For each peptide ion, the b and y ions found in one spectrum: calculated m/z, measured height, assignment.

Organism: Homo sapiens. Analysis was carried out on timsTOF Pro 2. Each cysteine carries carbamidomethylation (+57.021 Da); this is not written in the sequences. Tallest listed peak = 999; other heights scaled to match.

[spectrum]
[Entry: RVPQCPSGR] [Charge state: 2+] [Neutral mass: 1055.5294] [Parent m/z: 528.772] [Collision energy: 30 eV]
mz,Abundance,label
319.1725,271,y_3
416.2252,271,y_4
481.2881,195,b_4
576.2559,999,y_5
641.3188,271,b_5
704.3145,93,y_6
801.3672,821,y_7
825.4036,542,b_7
882.4250,186,b_8

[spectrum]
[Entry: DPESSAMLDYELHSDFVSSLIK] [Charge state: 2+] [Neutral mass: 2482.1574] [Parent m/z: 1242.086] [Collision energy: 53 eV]
mz,Abundance,label
373.2809,870,y_3
516.1936,906,b_5
547.3450,240,y_5
587.2308,999,b_6
793.4818,851,y_7
946.3823,259,b_9
995.5408,721,y_9
1132.5997,684,y_10
1238.4882,980,b_11
1374.7263,240,y_12

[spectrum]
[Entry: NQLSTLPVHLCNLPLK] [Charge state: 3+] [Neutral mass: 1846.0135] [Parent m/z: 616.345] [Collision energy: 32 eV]
mz,Abundance,label
243.1088,269,b_2
356.1928,692,b_3
357.2496,679,y_3
429.2493,320,y_7^2+
443.2249,346,b_4
497.7787,320,y_8^2+
595.8394,704,y_10^2+
652.3814,999,y_11^2+
744.4073,295,y_6
857.4913,269,y_7
994.5502,141,y_8
1190.6714,692,y_10